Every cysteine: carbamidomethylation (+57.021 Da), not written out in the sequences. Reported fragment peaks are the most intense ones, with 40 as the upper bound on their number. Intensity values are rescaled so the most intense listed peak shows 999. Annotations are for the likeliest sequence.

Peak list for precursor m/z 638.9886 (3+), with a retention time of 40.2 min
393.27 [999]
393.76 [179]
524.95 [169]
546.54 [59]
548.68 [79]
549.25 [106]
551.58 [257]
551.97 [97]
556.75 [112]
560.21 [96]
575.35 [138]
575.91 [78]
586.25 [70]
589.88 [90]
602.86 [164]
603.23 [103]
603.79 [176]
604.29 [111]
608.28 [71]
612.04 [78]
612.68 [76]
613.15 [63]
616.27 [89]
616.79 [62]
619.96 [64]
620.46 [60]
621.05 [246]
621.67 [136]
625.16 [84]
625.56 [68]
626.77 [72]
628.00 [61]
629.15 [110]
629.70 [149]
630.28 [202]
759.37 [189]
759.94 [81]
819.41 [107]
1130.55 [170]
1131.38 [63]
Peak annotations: y6++ = 393.27, y9++ = 549.25, y14+++ = 551.97, b7 = 819.41, b10 = 1130.55, y10-H2O++ = 603.79, b5-H2O = 616.27, b10-H2O++ = 556.75, b10 iso1 = 1131.38
Sequence: FDFSHGKPVDPEDLRR, possible, 60%
Neutral mass: 1913.944 Da

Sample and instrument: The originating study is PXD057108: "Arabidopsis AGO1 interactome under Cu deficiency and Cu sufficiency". In terms of species, the sample is from Arabidopsis thaliana. Experimental condition: strain: Col-0; material: seedlings; time: 12 days growth; extract: Strep-Tactin affinity purification of TST-AGO1 complexes. The peptides result from digestion with trypsin. Peptides were fragmented with CID and the spectra were recorded on Orbitrap Fusion. Fragment masses are of low resolution, good to about 0.5 m/z.